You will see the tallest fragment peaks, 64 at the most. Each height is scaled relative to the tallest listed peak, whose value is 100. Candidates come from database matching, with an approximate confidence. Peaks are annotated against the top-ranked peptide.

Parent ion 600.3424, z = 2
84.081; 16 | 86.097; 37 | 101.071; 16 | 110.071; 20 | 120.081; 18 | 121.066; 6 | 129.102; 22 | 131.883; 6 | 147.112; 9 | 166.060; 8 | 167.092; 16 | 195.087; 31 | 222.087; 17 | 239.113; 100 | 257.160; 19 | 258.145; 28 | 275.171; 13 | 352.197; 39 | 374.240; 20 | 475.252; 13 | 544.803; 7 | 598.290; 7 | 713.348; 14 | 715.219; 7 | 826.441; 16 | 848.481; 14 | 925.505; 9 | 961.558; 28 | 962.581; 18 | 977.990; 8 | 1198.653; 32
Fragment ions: 84.081 (imm K-NH3), 86.097 (imm L/I), 101.071 (imm Q), 110.071 (imm H), 120.081 (imm F), 129.102 (y1-H2O), 147.112 (y1), 239.113 (b2), 257.160 (y2-H2O), 258.145 (y2-NH3), 275.171 (y2), 352.197 (b3), 374.240 (y3), 475.252 (internal LVDF), 713.348 (b6), 826.441 (b7), 848.481 (y7), 925.505 (b8), 961.558 (y8)
Suggested sequence: THLVDFLVQK (prob. 99%)
Formula: C56H90N14O15
Calculated mass: 1198.6710 Da
Precursor error: -0.6 ppm
Explained intensity: 74%
Bond coverage: 6 of 9
Residues whose order the peaks leave open: T1-H2, V4-F6

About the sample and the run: Species: Flavobacterium johnsoniae. Recorded for this sample: strain: CJ1827 (streptomycin-resistant derivative of ATCC 17061); material: cell lysate; medium: Casitone Yeast Extract (CYE); extract: anti-GFP co-immunoprecipitation after DSSO cross-linking. Digest: trypsin. The experiment used Q Exactive Plus as its mass spectrometer. Multiply charged fragments may be listed at their singly charged m/z, since the data were charge-deconvoluted.